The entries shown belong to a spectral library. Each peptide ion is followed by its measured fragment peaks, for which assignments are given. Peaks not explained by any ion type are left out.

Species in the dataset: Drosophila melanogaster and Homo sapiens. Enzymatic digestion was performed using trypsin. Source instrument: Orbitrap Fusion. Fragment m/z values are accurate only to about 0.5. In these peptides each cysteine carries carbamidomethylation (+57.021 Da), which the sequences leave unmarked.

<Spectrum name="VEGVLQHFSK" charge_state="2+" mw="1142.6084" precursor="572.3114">
<mz_array>129.1 147.1 201.2 217.2 229.2 234.2 286.2 357.2 380.3 381.2 385.2 458.3 500.2 514.0 518.2 519.2 522.9 563.5 628.3 629.3 646.3 647.3 759.3 760.3 763.2 858.4 898.4 915.4 916.4 1026.5 1044.4 1045.4</mz_array>
<intensity_array>0.45 0.19 0.84 0.12 0.63 0.18 0.47 0.20 0.11 0.18 0.13 0.38 0.09 0.39 0.34 0.08 0.23 0.12 0.12 0.15 0.24 0.08 0.57 0.20 0.08 0.08 0.08 1.00 0.43 0.08 0.23 0.10</intensity_array>
<annotation>"y1-H2O" "y1" "a2" "y2-NH3" "b2" "y2" "b3" "a4" "y6^2+" "y3" "b4" "y8^2+" "y4-H2O" "y9-H2O^2+" "y4" "y4 isotope" "y9^2+" "parent-H2O^2+" "y5-H2O" "y5-NH3" "y5" "y5 isotope" "y6" "y6 isotope" "b7" "y7" "y8-NH3" "y8" "y8 isotope" "y9-H2O" "y9" "y9 isotope"</annotation>
</Spectrum>
Match probability: 99%

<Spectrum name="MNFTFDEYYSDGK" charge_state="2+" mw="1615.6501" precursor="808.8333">
<mz_array>120.0 129.1 136.1 147.1 186.1 204.1 218.1 229.1 246.1 319.2 393.1 406.1 476.1 494.1 569.2 732.3 861.3 976.3 977.3 1123.3 1124.3 1224.4 1225.4</mz_array>
<intensity_array>0.60 0.43 0.50 0.23 0.18 0.33 0.15 0.35 1.00 0.23 0.22 0.42 0.15 0.15 0.32 0.23 0.43 0.48 0.18 0.53 0.27 0.24 0.17</intensity_array>
<annotation>"imm(F)" "y1-H2O" "imm(Y)" "y1" "y2-H2O" "y2" "a2" "b2-NH3" "b2" "y3" "b3" "y4" "b4-H2O" "b4" "y5" "y6" "y7" "y8" "y8 isotope" "y9" "y9 isotope" "y10" "y10 isotope"</annotation>
</Spectrum>
Match probability: 99%

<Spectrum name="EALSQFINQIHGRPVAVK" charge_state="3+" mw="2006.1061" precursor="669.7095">
<mz_array>129.1 147.1 159.1 173.1 183.1 201.1 296.1 432.4 513.4 609.7 666.6 726.4 727.3 740.0 804.1 838.6 847.6 863.4 904.2</mz_array>
<intensity_array>0.27 0.31 0.15 0.30 0.23 0.50 0.14 0.14 0.18 0.27 0.63 0.21 0.12 1.00 0.34 0.17 0.99 0.25 0.33</intensity_array>
<annotation>"y1-H2O" "y1" "y3^2+" "a2" "b2-H2O" "b2" "b3-H2O" "y8^2+" "y5" "y11^2+" "y12^2+" "y7" "y7 isotope" "y13^2+" "y14^2+" "y15-H2O^2+" "y15^2+" "y8" "y16^2+"</annotation>
</Spectrum>
Match probability: 99%